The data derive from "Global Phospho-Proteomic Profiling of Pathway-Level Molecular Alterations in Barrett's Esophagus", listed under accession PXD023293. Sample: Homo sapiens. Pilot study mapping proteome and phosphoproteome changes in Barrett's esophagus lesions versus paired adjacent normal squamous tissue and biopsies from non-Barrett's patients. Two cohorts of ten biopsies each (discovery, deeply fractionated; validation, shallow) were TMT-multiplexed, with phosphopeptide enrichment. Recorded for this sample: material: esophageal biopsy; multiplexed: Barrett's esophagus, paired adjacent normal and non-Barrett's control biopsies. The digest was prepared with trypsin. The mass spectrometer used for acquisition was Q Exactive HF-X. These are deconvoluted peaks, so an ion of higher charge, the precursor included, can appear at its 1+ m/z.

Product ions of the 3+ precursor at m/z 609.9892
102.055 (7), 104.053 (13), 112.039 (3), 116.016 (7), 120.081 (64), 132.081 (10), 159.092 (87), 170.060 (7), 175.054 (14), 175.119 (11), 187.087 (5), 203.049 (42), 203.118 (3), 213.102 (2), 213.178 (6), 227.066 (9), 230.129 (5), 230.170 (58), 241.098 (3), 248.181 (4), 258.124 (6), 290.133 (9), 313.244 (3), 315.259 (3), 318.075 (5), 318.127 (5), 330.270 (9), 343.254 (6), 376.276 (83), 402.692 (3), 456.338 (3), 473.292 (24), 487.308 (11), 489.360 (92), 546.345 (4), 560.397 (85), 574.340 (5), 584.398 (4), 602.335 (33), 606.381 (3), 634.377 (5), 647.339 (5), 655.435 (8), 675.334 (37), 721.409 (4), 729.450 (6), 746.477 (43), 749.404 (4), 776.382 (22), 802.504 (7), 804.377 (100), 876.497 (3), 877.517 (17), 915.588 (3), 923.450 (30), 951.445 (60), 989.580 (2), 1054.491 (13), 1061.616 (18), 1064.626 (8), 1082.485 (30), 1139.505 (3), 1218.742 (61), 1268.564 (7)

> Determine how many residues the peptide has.
The peptide has 10 residues.

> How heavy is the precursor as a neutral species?
1826.946 Da, i.e. (m/z − 1.00728) × 3.

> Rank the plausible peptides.
1) [+42.0106]-C[+57.0215]DK[+229.1629]EFMWALK[+229.1629] (99%)

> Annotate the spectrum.
y1 (376.276) | y2 (489.360) | y3 (560.397) | y4 (746.477) | y5 (877.517) | b1 (203.049) | b2 (318.075) | b3 (675.334) | b4 (804.377) | b4++ (402.692) | b5 (951.445) | b6 (1082.485) | b7 (1268.564) | y4-NH3 (729.450) | a1 (175.054) | a3 (647.339) | a4 (776.382) | a5 (923.450) | a6 (1054.491) | int. WA-CO (230.129) | int. WA (258.124) | int. MW-CO (290.133) | int. MW (318.127) | int. DK[+229.1629] (473.292) | int. K[+229.1629]E (487.308) | int. DK[+229.1629]E (602.335) | int. K[+229.1629]EF (634.377) | int. DK[+229.1629]EF (749.404) | immonium E (102.055) | immonium M (104.053) | immonium F (120.081) | immonium W (159.092) | cleaved tag (230.170)

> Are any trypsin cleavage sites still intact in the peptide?
The number of missed sites is 1: after K3.

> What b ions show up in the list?
b1, b2, b3, b4, b5, b6 and b7.

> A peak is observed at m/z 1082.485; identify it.
m/z 1082.485 is b6: the first 6 residues (CDKEFM), charge 1+.